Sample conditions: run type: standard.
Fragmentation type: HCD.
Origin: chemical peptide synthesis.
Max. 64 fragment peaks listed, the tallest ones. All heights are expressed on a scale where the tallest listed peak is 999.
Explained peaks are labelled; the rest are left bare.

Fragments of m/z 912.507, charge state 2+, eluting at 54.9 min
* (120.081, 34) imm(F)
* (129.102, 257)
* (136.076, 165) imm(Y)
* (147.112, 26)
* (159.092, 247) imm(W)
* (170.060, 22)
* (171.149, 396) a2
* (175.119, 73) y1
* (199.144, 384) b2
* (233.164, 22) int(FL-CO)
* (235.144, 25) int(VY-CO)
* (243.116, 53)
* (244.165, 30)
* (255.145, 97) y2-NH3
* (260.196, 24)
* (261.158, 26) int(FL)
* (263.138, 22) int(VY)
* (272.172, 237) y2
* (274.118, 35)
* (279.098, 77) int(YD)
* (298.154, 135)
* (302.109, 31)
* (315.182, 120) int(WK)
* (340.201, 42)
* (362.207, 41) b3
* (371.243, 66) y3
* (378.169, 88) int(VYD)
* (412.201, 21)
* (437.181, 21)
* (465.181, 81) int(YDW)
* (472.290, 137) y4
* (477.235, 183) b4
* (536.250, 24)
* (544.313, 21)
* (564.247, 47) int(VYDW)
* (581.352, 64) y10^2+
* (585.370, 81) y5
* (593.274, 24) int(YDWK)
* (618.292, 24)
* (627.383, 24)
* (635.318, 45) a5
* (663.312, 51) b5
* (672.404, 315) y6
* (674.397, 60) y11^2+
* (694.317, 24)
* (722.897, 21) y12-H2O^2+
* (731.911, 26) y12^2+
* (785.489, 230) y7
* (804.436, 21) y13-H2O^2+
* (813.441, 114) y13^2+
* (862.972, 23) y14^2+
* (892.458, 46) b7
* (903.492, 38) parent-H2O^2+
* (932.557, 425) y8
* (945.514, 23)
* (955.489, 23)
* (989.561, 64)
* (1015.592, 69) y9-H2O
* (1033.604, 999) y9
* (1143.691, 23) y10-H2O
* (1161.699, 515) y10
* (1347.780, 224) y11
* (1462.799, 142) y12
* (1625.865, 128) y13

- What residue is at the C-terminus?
  R, that is, arginine.

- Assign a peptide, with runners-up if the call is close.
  {"VVYDWKTFLSITVPR": "confident, 99%"}